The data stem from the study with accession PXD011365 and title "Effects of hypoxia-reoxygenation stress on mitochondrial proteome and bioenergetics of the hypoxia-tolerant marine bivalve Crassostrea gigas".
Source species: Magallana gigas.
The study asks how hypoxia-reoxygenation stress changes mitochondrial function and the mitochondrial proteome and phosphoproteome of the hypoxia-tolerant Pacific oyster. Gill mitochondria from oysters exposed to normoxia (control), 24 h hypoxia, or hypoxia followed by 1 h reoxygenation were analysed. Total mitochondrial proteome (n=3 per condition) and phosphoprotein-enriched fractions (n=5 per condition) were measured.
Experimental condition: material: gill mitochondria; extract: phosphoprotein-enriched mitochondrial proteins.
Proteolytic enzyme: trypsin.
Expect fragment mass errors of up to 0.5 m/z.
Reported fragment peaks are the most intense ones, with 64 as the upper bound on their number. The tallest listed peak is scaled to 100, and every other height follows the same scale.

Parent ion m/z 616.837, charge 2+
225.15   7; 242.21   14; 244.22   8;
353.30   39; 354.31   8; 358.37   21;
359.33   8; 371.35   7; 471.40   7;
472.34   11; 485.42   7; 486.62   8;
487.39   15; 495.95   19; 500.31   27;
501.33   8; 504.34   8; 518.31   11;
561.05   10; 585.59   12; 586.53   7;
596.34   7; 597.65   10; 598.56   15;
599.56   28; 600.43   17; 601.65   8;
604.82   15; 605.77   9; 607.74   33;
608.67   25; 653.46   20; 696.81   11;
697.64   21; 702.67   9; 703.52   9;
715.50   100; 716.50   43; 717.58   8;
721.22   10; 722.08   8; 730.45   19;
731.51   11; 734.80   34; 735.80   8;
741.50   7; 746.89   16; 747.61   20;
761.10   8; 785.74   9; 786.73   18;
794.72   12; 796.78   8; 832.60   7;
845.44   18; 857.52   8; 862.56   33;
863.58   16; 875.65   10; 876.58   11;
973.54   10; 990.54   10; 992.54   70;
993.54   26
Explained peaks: 225.15: b2-18, 244.22: y2, 353.30: b3-18, 358.37: y3, 371.35: b3, 471.40: y4, 495.95: y8^2, 500.31: b4-18, 518.31: b4, 607.74: precursor-18^2, 715.50: y6, 716.50: y6 iso1, 857.52: b7-18, 862.56: y7, 863.58: y7 iso1, 875.65: b7, 973.54: y8-17, 990.54: y8
Interpretation: ELQFPFINPK, firm
Modifications: none
Chemical formula: C60H89N13O15
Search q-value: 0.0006
Precursor neutral mass: 1231.659 Da
Stretches of unproven order: E1-L2, P5-F6, P9-K10